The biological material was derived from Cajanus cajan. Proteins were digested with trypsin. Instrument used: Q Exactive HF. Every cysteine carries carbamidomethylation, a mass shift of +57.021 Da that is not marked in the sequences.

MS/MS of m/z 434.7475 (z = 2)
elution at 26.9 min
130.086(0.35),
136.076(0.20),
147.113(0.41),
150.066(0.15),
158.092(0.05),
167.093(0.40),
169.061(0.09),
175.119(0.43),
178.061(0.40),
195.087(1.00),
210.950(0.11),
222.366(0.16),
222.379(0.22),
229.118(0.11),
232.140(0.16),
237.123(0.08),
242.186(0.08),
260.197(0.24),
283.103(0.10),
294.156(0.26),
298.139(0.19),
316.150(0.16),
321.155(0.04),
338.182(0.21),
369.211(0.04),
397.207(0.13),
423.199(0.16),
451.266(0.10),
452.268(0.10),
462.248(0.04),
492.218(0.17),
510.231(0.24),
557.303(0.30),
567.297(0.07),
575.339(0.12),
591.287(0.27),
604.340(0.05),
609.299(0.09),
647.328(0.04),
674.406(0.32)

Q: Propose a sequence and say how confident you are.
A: GHVESVLK - 95%

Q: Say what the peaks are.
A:
| m/z | ion |
|---|---|
| 147.113 | y1 +K |
| 260.197 | y2 +L |
| 575.339 | y5 +ESV |
| 674.406 | y6 +V |
| 195.087 | b2 +GH |
| 294.156 | b3 +V |
| 423.199 | b4 +E |
| 510.231 | b5 +S |
| 609.299 | b6 +V |
| 130.086 | y1-NH3 |
| 242.186 | y2-H2O |
| 492.218 | b5-H2O |
| 591.287 | b6-H2O |
| 167.093 | a2 |
| 229.118 | internal-VE |
| 298.139 | internal-VES-H2O |
| 316.150 | internal-VES |

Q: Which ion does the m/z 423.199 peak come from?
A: The signal at m/z 423.199 is annotated b4: the first 4 residues (GHVE), charge 1+.

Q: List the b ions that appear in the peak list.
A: b2, b3, b4, b5 and b6.

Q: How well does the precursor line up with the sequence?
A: The calculated m/z equals 434.7480; accordingly, the error equals -1.1 ppm.